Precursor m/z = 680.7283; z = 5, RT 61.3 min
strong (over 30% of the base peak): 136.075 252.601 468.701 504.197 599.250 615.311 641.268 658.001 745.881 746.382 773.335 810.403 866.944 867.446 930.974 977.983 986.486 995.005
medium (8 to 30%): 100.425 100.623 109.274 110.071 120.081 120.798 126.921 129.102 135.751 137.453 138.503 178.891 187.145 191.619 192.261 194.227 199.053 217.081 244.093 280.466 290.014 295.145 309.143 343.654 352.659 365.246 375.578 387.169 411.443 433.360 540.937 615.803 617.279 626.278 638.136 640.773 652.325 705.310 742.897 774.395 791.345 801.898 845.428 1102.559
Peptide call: HNHDLSSYQDTIQQLENELRGTKWEMAR
Chance of being right: 0.90
Could also be: n/a
Mods: none
Monoisotopic mass: 3398.6062 Da
Error: -0.3 ppm
Matched intensity: 55%
Backbone bonds with an ion: 10 of 27
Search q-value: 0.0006
Protein match: Neurofilament medium polypeptide (NEFM, P07197)
Species: Homo sapiens
Precursor neutral mass: 3398.605 Da
Order not fixed by the main ion series: H1-D4, Y8-D10, T11-I12, N17-R28
Peak assignments:
110.071 imm(H)
136.075 imm(Y)
217.081 internal-DT
244.093 internal-QD
252.601 b4^2
309.143 b5^2
343.654 b6-18^2
352.659 b6^2
387.169 b7-18^2
468.701 b8-18^2
504.197 b4
599.250 b10^2
617.279 b5
640.773 b11-18^2
745.881 y12^2
746.382 y12^2+i
773.335 b7-18
791.345 b7
810.403 y13^2
866.944 y14^2
867.446 y14^2+i
930.974 y15^2
986.486 y16-17^2
995.005 y16^2

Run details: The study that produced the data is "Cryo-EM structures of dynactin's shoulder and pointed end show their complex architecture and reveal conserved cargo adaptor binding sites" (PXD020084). The sample was obtained from Homo sapiens. Purified dynactin crosslinked with BS3, acetone precipitated, reduced, alkylated, Lys-C/trypsin digested; crosslinks enriched by SCX or peptide SEC fractionation; nanoLC on 50 cm EASY-Spray column, Orbitrap Fusion Lumos data-dependent acquisition. Recorded for this sample: run type: fraction series; material: purified dynactin complex from brain; treatment: BS3 crosslinking; dose: 1.5 mM BS3; time: 2 hours crosslinking at 4 °C; extract: strong cation exchange crosslink enrichment; fraction: SCX fractions 24-27. Proteolysis: trypsin. The instrument used was Orbitrap Fusion Lumos.